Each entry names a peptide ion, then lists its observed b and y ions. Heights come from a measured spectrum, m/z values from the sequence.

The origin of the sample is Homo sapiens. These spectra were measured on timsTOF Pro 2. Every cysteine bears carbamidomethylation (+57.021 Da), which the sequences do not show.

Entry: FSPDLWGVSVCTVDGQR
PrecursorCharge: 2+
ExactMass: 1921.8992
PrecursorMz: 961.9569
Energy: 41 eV
MZ;rel. int.;ion
360.199;68;y3
447.187;19;b4
475.226;58;y4
560.271;100;b5
574.294;40;y5
675.342;48;y6
746.351;31;b6
803.372;24;b7
835.373;39;y7
902.441;12;b8
934.441;37;y8
989.473;46;b9
1021.473;69;y9
1088.541;23;b10
1120.542;49;y10
1177.563;66;y11
1248.572;60;b11
1363.642;21;y12
1476.726;11;y13
//

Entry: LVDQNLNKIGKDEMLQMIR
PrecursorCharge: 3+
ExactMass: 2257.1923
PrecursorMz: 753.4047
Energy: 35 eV
MZ;rel. int.;ion
213.160;54;b2
328.187;9;b3
419.243;68;y3
547.302;30;y4
548.311;21;b10(2+)
570.288;19;b5
582.299;24;y9(2+)
610.810;31;y10(2+)
612.359;42;b11(2+)
660.386;37;y5
683.372;41;b6
734.394;42;b13(2+)
788.421;10;y13(2+)
791.427;42;y6
797.415;25;b7
844.963;38;y14(2+)
901.984;24;y15(2+)
920.469;20;y7
920.485;23;b16(2+)
925.510;12;b8
966.014;78;y16(2+)
986.006;25;b17(2+)
1023.527;100;y17(2+)
1035.496;10;y8
1038.594;10;b9
1073.061;42;y18(2+)
1163.591;43;y9
1220.613;19;y10
1333.697;20;y11
//

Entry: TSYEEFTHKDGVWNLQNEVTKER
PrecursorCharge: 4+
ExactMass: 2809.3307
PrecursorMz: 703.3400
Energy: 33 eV
MZ;rel. int.;ion
304.162;17;y2
316.690;62;y5(2+)
438.233;59;y7(2+)
481.193;16;b4
502.262;62;y8(2+)
533.304;93;y4
615.826;57;y10(2+)
632.373;29;y5
708.865;72;y11(2+)
761.415;100;y6
844.424;30;y14(2+)
875.458;76;y7
908.471;59;y15(2+)
977.000;80;y16(2+)
1003.517;28;y8
1089.990;16;b18(2+)
1101.059;14;y18(2+)
1116.601;32;y9
1230.101;41;y20(2+)
1230.644;14;y10
1572.813;14;y13
//

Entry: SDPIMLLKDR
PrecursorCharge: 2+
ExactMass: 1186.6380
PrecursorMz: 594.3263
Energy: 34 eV
MZ;rel. int.;ion
300.119;20;b3
413.203;17;b4
418.241;100;y3
531.325;38;y4
544.244;18;b5
644.409;60;y5
775.449;49;y6
888.534;61;y7
898.507;26;b8
985.586;46;y8
//

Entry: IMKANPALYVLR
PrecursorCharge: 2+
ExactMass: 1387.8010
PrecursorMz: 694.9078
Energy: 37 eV
MZ;rel. int.;ion
245.132;89;b2
387.271;32;y3
444.264;95;b4
550.335;58;y4
558.307;25;b5
663.419;45;y5
734.456;55;y6
831.509;100;y7
839.481;34;b8
945.552;66;y8
1016.589;74;y9
1101.613;59;b10
1144.684;15;y10
//